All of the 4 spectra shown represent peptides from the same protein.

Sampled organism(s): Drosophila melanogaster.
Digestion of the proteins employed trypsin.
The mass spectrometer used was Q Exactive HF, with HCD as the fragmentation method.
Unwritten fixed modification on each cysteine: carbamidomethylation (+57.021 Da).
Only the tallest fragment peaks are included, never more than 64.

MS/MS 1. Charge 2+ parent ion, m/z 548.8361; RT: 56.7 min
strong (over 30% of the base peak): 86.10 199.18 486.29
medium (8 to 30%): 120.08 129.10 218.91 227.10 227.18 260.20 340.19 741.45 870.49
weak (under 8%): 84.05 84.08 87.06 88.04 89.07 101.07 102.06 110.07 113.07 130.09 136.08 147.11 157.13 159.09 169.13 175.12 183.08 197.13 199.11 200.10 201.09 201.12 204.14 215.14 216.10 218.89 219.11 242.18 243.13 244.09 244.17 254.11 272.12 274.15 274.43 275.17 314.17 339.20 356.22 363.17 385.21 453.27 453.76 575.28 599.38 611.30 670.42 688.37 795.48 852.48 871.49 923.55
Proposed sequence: LLEAAIPELK
Conf.: firm
Marked peaks:
86.10 immonium L/I
486.29 y4
199.18 a2
227.18 b2
870.49 y8
260.20 y2
741.45 y7
340.19 internal IPE
227.10 internal PE
129.10 y1-18
147.11 y1
599.38 y5
272.12 internal EAA
84.08 immonium K-17
385.21 internal LEAA
84.05 immonium E-18
670.42 y6
243.13 internal LE
102.06 immonium E
215.14 internal LE-28
130.09 y1-17
201.09 internal EA
852.48 y8-18
453.27 internal IPEL
183.08 internal EA-18
242.18 y2-18
356.22 b3
254.11 internal EAA-18
199.11 internal PE-28
314.17 internal LEA

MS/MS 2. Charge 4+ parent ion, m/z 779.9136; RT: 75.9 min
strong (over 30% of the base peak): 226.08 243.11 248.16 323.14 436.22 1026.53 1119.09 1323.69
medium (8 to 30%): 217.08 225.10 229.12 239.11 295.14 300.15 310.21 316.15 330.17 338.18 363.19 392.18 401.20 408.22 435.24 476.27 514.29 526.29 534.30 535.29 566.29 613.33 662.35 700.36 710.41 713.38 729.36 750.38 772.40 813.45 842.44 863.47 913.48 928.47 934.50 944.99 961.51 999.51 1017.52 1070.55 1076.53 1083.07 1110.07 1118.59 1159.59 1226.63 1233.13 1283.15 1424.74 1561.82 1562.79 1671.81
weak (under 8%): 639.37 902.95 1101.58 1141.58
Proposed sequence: QNPLVTDLALYDIVHTPGVAADLSHIDTK
Conf.: firm
Marked peaks:
1323.69 y13
248.16 y2
323.14 b3-17
243.11 b2
436.22 b4-17
226.08 b2-17
1119.09 y21^2 iso1
1026.53 y19^2
225.10 b2-18
700.36 y6
813.45 y7
1424.74 y14
1070.55 y10
1118.59 y21^2
239.11 internal HT
750.38 b7-18
1083.07 y20^2
330.17 internal TDL
999.51 y9
310.21 internal PLV
1561.82 y15
928.47 y8
526.29 internal PLVTD
363.19 y3
613.33 y5
934.50 b9-18
1283.15 y24^2
535.29 b5-17
338.18 internal VHT
944.99 y18^2
772.40 y15-18^2
1226.63 y12
217.08 internal TD
392.18 internal LYD
316.15 internal VTD
1017.52 y19-18^2
662.35 y13^2
476.27 y4
229.12 internal DL
863.47 b8-18
300.15 internal DLA
435.24 b4-18
1110.07 y21-17^2
534.30 b5-18
639.37 internal PLVTDL

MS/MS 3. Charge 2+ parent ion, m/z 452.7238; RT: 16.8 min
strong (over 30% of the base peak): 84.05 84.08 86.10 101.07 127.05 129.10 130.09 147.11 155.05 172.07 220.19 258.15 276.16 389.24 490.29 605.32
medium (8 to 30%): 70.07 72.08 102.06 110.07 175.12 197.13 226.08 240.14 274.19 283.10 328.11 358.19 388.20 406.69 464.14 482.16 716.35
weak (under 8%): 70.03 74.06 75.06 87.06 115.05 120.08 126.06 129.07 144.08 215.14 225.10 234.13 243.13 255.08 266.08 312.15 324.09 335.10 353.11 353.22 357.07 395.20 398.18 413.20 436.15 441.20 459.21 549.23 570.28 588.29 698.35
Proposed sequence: GNQDTIEK
Conf.: firm
Marked peaks:
147.11 y1
258.15 y2-18
172.07 b2
130.09 y1-17
276.16 y2
129.10 y1-18
155.05 b2-17
86.10 immonium L/I
490.29 y4
84.08 immonium K-17
605.32 y5
101.07 immonium Q
389.24 y3
84.05 immonium E-18
358.19 y6-18^2
716.35 y6-17
283.10 b3-17
197.13 internal TI-18
102.06 immonium E
243.13 internal IE
87.06 immonium N
144.08 a2
459.21 internal DTIE
74.06 immonium T
215.14 internal TI
588.29 y5-17

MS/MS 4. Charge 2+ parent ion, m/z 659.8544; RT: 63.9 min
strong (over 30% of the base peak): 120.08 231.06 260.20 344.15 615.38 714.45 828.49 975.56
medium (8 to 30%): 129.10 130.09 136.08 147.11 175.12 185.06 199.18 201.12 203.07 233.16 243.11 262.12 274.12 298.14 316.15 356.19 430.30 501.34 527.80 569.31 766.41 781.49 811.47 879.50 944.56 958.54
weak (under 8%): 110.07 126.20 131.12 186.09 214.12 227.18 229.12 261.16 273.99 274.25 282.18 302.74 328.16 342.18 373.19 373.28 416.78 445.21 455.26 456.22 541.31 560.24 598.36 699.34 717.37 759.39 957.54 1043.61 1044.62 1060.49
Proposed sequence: DDLFNVNAGIIK
Conf.: firm
Marked peaks:
828.49 y8
120.08 immonium F
975.56 y9
615.38 y6
231.06 b2
344.15 b3
714.45 y7
260.20 y2
147.11 y1
356.19 internal NAGI
430.30 y4
203.07 a2
501.34 y5
233.16 internal LF-28
316.15 a3
130.09 y1-17
958.54 y9-17
129.10 y1-18
262.12 internal FN
811.47 y8-17
243.11 internal NAG
199.18 internal II-28
201.12 internal DL-28
186.09 internal NA
598.36 y6-17
328.16 internal NVN
342.18 internal VNAG
261.16 internal LF
373.28 y3
227.18 internal II
229.12 internal DL
214.12 internal NV

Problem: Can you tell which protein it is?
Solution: Malate dehydrogenase, mitochondrial (Mdh2, Q9VEB1).

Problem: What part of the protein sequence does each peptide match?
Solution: QNPLVTDLALYDIVHTPGVAADLSHIDTK (46-74), DDLFNVNAGIIK (111-122), GNQDTIEK (218-225), LLEAAIPELK (315-324).

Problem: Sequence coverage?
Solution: The covered part amounts to 59 of 336 residues (18%).